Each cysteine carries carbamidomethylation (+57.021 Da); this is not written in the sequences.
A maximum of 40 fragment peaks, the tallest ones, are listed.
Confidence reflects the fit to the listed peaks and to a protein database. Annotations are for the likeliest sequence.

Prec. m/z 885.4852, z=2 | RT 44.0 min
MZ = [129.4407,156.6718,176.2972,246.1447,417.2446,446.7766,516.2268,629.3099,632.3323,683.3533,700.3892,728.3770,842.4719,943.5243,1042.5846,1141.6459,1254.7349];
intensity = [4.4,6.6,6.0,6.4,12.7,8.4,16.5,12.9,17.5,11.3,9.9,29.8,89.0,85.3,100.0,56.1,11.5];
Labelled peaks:
- 417.2446: y4
- 632.3323: y6
- 842.4719: y8
- 943.5243: y9
- 1042.5846: y10
- 1141.6459: y11
- 1254.7349: y12
- 516.2268: b5
- 629.3099: b6
- 728.3770: b7
Ranked matches:
#1 TGIDQ(+0.98)LVVTPISQAQAK (prob. 90%)
Elemental formula: C77H132N20O27 | Precursor mass error: -0.7 ppm | Intensity explained: 89% | From protein: ATP-dependent RNA helicase DHX8 (DHX8, Q14562) | Position in protein: 869-885 | Order taken from the database: T1-Q5, P10-I11, S12-Q13, A14-K17

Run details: The origin of the sample is Homo sapiens. Digest: trypsin. Method used for fragmentation: HCD.